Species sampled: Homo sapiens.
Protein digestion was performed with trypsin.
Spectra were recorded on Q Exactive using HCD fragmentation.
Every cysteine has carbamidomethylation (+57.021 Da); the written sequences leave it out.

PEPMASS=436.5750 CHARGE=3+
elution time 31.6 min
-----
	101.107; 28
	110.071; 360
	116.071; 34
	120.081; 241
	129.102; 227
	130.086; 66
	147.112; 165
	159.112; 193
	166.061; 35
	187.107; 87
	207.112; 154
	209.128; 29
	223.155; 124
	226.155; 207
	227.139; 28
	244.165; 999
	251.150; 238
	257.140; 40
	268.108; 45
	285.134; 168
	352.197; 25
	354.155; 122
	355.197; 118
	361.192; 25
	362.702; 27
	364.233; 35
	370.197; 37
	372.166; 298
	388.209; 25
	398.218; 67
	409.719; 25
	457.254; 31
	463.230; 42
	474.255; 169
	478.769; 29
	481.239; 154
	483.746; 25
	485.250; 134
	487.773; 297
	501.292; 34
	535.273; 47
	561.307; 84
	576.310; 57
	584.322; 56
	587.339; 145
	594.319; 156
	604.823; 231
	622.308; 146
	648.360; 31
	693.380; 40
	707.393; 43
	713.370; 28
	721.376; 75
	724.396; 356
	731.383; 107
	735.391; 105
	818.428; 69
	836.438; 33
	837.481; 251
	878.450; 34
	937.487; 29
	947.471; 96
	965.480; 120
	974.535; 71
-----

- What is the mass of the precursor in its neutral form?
  With 1.00728 as the proton mass, (m/z − 1.00728) × 3 = 1306.703 Da.

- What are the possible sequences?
  VSFHLHITEPK - confident, 99%

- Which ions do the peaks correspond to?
  101.107 = immonium K | 110.071 = immonium H | 120.081 = immonium F | 129.102 = y1-H2O | 130.086 = y1-NH3 | 147.112 = y1 | 159.112 = a2 | 187.107 = b2 | 223.155 = HL-CO internal | 226.155 = y2-H2O | 227.139 = y2-NH3 | 244.165 = y2 | 251.150 = HL internal | 257.140 = FH-CO internal | 285.134 = FH internal | 352.197 = HIT internal | 354.155 = SFH-H2O internal | 355.197 = y3-H2O | 361.192 = b6++ | 362.702 = y6++ | 364.233 = LHI internal | 372.166 = SFH internal | 388.209 = HLH internal | 398.218 = FHL internal | 474.255 = y4 | 478.769 = y8-H2O++ | 481.239 = HITE internal | 485.250 = SFHL internal | 487.773 = y8++ | 501.292 = HLHI internal | 535.273 = FHLH internal | 561.307 = y9++ | 584.322 = b5 | 587.339 = y5 | 604.823 = y10++ | 693.380 = a6 | 721.376 = b6 | 724.396 = y6 | 837.481 = y7 | 974.535 = y8

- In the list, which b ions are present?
  b2, b5 and b6.

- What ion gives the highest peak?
  The signal at m/z 244.165 corresponds to y2, namely the last 2 residues (PK), charge 1+.

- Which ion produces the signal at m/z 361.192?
  The ion b6++ gives the peak at m/z 361.192; it corresponds to the first 6 residues (VSFHLH), charge 2+.